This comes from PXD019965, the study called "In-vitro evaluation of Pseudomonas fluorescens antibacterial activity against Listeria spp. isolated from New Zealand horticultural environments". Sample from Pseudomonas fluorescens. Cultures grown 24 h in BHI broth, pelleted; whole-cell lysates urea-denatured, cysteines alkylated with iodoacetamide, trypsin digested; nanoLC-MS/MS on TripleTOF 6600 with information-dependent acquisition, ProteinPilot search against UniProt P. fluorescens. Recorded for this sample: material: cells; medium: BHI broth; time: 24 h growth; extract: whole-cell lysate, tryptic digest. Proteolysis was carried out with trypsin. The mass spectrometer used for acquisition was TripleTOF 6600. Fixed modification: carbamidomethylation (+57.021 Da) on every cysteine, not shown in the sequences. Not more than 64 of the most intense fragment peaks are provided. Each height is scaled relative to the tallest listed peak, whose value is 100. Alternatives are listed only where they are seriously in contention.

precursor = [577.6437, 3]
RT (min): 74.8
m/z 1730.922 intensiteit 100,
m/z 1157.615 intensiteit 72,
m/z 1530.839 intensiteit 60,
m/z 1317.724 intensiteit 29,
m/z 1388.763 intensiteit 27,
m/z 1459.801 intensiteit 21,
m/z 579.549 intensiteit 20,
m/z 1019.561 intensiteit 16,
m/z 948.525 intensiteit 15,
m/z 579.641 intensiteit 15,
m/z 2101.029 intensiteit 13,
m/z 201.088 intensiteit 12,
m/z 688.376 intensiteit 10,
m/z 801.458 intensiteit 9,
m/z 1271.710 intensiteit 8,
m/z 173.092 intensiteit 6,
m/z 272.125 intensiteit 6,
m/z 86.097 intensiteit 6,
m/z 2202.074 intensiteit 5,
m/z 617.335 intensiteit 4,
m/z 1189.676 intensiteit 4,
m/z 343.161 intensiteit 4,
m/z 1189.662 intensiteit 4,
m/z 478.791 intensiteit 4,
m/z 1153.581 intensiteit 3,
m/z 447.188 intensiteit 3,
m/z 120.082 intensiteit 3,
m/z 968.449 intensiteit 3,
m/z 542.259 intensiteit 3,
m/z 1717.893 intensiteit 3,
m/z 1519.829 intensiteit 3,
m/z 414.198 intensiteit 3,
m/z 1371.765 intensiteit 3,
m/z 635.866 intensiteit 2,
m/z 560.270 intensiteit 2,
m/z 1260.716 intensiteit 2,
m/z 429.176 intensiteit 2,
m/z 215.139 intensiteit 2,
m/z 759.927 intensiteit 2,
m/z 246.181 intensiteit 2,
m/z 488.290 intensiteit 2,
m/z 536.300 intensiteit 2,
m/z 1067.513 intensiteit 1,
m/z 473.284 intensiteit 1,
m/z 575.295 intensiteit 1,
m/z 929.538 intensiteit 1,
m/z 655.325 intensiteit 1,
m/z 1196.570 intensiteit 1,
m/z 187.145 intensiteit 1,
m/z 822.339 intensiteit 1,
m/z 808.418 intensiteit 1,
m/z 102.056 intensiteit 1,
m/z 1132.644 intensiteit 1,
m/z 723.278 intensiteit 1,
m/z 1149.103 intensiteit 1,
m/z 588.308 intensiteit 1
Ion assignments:
- 86.097: immonium L/I
- 102.056: immonium E
- 120.082: immonium F
- 173.092: a2
- 201.088: b2
- 272.125: b3
- 343.161: b4
- 414.198: b5
- 488.290: y4
- 542.259: b7
- 617.335: y5
- 688.376: y6
- 801.458: y7
- 948.525: y8
- 1019.561: y9
- 1132.644: y10
- 1189.662: y11
- 1260.716: y12
- 1317.724: y13
- 1388.763: y14
- 1459.801: y15
- 1530.839: y16
- 1730.922: parent
Candidate peptides:
  AEAAAGAGLAFLAENAKR (99%)
Mods: none | Molecular formula: C75H123N23O24 | Theoretical neutral mass: 1729.9111 Da | Matched intensity: 65% | Cleavages seen: 13 of 17 | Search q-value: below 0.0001 | Order not fixed by the main ion series: A1-E2, N15-R18